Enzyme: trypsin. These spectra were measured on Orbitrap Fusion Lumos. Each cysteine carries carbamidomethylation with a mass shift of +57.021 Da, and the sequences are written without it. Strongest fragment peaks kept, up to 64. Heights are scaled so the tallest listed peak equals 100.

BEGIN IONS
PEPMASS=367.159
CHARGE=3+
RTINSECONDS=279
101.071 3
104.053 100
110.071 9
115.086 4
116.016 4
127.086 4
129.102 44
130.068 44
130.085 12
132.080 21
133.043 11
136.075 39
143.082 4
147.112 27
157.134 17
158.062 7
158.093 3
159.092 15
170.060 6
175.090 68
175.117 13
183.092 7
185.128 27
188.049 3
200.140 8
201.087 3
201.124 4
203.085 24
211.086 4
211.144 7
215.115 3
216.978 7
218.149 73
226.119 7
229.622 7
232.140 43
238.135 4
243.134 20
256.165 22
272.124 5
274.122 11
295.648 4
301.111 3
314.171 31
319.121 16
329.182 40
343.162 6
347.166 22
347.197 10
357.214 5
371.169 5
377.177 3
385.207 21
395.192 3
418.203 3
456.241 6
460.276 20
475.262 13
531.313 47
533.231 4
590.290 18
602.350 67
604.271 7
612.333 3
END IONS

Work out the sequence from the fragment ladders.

The neutral mass is 1098.455 Da for the 3+ precursor at m/z 367.159.

The y series goes from the C-terminus, and its starting value is water plus a proton (19.018):
y1 175.117: +156.099 = R
y2 232.140: +57.023 = G
y3 347.166: +115.026 = D
y4 475.262: +128.096 = K
y5 590.290: +115.028 = D
Whole peptide (MH+) minus the last y ion: 509.17 = a gap that this step does not resolve

Together the steps give <509.17>DKDGR, with each open stretch written as its mass.

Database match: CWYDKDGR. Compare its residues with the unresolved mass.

509.17: C(+57.02)WY, 509.173 by calculation
Whole peptide: calculated 1098.455 Da, measured 1098.455.

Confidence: 99%
Labelled peaks:
175.117 → y1
232.140 → y2
347.166 → y3
475.262 → y4
238.135 → y4++
590.290 → y5
295.648 → y5++
377.177 → y6++
158.093 → y1-NH3
215.115 → y2-NH3
229.622 → y4-NH3++
133.043 → a1
319.121 → a2
136.075 → immonium Y
159.092 → immonium W